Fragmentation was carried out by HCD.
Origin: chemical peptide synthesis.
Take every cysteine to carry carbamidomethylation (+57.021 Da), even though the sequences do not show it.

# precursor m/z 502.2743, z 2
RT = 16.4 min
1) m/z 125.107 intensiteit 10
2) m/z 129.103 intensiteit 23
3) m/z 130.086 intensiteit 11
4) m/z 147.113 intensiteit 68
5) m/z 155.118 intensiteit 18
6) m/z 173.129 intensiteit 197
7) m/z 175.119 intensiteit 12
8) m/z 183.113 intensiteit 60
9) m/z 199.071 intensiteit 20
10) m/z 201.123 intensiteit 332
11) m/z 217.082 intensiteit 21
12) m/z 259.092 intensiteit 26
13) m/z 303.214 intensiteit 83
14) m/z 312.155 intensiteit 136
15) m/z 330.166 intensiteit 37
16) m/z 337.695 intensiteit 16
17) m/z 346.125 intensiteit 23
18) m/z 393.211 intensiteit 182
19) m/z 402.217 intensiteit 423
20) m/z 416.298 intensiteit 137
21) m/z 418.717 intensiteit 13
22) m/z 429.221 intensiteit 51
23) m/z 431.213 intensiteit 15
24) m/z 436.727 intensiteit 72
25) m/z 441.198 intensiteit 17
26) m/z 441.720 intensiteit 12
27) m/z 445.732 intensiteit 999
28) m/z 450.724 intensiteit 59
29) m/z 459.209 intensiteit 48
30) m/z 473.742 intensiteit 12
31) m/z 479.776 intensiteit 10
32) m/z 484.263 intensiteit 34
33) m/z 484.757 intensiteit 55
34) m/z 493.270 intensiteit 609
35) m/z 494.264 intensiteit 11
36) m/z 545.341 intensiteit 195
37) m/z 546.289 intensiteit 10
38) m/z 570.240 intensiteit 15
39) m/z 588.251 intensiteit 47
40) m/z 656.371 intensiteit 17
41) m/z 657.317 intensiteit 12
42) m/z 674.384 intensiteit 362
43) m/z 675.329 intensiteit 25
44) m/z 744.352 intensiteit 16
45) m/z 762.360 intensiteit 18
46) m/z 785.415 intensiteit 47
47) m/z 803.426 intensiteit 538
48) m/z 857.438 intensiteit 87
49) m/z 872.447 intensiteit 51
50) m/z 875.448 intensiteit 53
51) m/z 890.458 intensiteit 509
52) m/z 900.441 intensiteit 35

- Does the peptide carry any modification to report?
  No, nothing to report.

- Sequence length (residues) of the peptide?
  A total of 8 residues.

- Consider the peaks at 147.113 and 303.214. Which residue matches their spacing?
  The match is arginine (R): gap 156.101, residue mass 156.101.

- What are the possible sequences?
  LSEEEIRK
How sure: 0.99
Runners-up: none in contention

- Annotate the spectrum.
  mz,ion
129.10,y1-H2O
130.09,y1-NH3
147.11,y1
173.13,a2
183.11,b2-H2O
199.07,internal SE-H2O
201.12,b2
217.08,internal SE
259.09,internal EE
303.21,y2
312.16,b3-H2O
330.17,b3
337.70,y5++
346.13,internal SEE
393.21,y6-H2O++
402.22,y6++
416.30,y3
429.22,b7++
431.21,a4
436.73,y7-H2O++
441.20,b4-H2O
445.73,y7++
459.21,b4
493.27,prec-H2O++
545.34,y4
570.24,b5-H2O
588.25,b5
656.37,y5-H2O
674.38,y5
785.42,y6-H2O
803.43,y6
857.44,b7
872.45,y7-H2O
890.46,y7